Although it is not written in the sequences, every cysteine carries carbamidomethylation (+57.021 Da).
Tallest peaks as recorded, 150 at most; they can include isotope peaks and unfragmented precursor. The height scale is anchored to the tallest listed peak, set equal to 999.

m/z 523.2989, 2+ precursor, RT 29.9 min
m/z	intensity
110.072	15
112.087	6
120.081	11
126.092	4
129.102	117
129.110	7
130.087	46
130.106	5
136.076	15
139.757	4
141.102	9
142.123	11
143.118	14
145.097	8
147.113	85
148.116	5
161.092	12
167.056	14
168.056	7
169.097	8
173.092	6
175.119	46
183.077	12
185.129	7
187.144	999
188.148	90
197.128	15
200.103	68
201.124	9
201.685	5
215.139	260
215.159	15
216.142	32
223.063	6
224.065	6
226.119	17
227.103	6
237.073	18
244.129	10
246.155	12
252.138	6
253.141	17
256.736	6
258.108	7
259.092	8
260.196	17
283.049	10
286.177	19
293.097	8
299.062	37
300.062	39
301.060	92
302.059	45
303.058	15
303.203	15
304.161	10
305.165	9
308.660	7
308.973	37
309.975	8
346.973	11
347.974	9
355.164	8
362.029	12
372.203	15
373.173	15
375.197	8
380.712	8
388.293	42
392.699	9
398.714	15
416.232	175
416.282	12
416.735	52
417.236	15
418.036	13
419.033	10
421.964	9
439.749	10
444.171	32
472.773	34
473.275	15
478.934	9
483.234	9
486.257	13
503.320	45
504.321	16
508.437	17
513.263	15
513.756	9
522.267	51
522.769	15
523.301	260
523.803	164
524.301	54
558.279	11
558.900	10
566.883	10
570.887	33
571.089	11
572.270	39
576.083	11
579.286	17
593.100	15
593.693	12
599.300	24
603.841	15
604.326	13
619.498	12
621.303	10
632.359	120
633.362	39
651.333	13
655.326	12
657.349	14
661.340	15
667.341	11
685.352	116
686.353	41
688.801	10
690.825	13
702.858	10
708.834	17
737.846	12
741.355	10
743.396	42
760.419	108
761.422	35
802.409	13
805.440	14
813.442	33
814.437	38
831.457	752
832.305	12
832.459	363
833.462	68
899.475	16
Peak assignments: 147.113 = y1 +K, 260.196 = y2 +I, 388.293 = y3 +K, 503.320 = y4 +D, 632.359 = y5 +E, 760.419 = y6 +Q, 380.712 = y6^2, 831.457 = y7 +A, 416.232 = y7^2, 472.773 = y8^2 +I, 215.139 = b2 +TI, 286.177 = b3 +A, 899.475 = b8, 129.102 = y1-H2O, 130.087 = y1-NH3, 743.396 = y6-NH3, 372.203 = y6-NH3^2, 813.442 = y7-H2O, 814.437 = y7-NH3, 197.128 = b2-H2O, 187.144 = a2, 523.301 = parent^2, 185.129 = int(IA), 200.103 = int(AQ), 244.129 = int(DK), 258.108 = int(QE), 355.164 = int(EDK-H2O), 373.173 = int(EDK), 444.171 = int(AQED), 486.257 = int(EDKI), 130.106 = y1-H2O isotope, 148.116 = y1 isotope, 188.148 = a2 isotope, 216.142 = b2 isotope, 416.735 = y7^2 isotope, 417.236 = y7^2 2nd isotope, 473.275 = y8^2 isotope, 504.321 = y4 isotope, 523.803 = parent^2 isotope, 524.301 = parent^2 2nd isotope, 633.362 = y5 isotope, 761.422 = y6 isotope, 832.459 = y7 isotope, 833.462 = y7 2nd isotope
Sequence: TIAQEDKIK (0.99)
Modifications: none; Elemental formula: C45H80N12O16; Monoisotopic mass: 1044.5815 Da; Intensity explained: 74%; From protein: Nuclear pore complex protein Nup133 (NUP133, Q8WUM0); Position in protein: 512-520; Taxon: Homo sapiens

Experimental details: Source species: Homo sapiens. Fragmentation was carried out by HCD.